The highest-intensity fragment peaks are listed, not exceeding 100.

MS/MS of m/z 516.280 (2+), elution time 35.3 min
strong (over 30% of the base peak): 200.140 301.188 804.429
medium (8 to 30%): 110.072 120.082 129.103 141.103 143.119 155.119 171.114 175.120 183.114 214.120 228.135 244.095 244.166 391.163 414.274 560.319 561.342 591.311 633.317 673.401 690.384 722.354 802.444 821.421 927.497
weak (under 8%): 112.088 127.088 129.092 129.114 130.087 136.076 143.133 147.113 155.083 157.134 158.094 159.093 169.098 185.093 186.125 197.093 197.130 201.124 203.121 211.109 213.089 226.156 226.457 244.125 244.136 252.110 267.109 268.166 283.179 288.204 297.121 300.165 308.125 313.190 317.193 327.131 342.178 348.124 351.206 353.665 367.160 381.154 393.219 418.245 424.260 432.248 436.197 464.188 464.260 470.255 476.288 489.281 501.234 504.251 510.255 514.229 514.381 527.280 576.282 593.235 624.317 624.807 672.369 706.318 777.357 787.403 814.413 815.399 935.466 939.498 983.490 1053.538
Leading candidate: NINEFLGPK 99%
PTMs: none
Formula: C47H74N12O14
Matched intensity: 45%
Observed mass: 1030.545 Da
Stretches of unproven order: N1-I2
Labelled peaks:
120.082 → imm F
129.103 → y1-H2O+
130.087 → y1-NH3+
147.113 → y1+
200.140 → a2+
211.109 → b2-NH3+
226.156 → y2-H2O+
228.135 → b2+
244.166 → y2+
268.166 → int(LGP)
283.179 → y3-H2O+
301.188 → y3+
342.178 → b3+
391.163 → int(NEF)
414.274 → y4+
504.251 → int(INEF)
561.342 → y5+
672.369 → y6-H2O+
690.384 → y6+
787.403 → y7-NH3+
804.429 → y7+
Likely interfering peptide: GLLPDNHELAATAAR, 3+, precursor 516.94. Ions: b2+ 171.114, y1+ 175.120, y3+ 317.193, y4+ 418.245, y5+ 489.281, y6+ 560.319, y7+ 673.401, y8+ 802.444, y9+ 939.498

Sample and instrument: Digestion was done with trypsin. These are HCD spectra.